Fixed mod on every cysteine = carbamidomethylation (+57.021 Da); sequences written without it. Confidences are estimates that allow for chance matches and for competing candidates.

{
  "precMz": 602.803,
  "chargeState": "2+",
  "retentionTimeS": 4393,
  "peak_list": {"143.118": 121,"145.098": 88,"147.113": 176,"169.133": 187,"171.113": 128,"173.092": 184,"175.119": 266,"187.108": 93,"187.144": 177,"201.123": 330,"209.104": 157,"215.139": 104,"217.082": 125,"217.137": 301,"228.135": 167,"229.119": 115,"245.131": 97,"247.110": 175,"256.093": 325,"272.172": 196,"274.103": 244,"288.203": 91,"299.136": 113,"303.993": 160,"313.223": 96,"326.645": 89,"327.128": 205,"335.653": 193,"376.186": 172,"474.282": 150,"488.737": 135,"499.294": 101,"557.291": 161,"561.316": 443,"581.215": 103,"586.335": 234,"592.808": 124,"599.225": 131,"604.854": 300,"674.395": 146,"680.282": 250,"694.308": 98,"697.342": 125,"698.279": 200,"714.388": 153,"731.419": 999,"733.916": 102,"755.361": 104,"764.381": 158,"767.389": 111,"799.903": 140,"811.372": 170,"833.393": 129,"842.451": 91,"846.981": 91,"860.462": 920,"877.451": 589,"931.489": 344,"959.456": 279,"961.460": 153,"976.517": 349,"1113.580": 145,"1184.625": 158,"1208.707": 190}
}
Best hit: GDTAEGLSWLR (99%)
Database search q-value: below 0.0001; Organism: Bos taurus
Fragment annotation: 175.119 is y1, 288.203 is y2, 474.282 is y3, 561.316 is y4, 674.395 is y5, 731.419 is y6, 860.462 is y7, 274.103 is b3, 714.388 is y6-NH3, 842.451 is y7-H2O, 256.093 is b3-H2O, 327.128 is b4-H2O
Probable second peptide in the scan: ACEHTVLADEVAHVYQSNLPR, charge 4, m/z 603.05; its peaks: 272.172 is y2, 599.225 is b5, 811.372 is b7, 877.451 is y7, 976.517 is y8, 1113.580 is y9

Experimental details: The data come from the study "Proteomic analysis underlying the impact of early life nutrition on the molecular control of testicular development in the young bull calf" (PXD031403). Material from Bos taurus was analysed. Conditions of this sample: material: testes parenchyma. Protein digestion was performed with trypsin. Instrument: Q Exactive, HCD.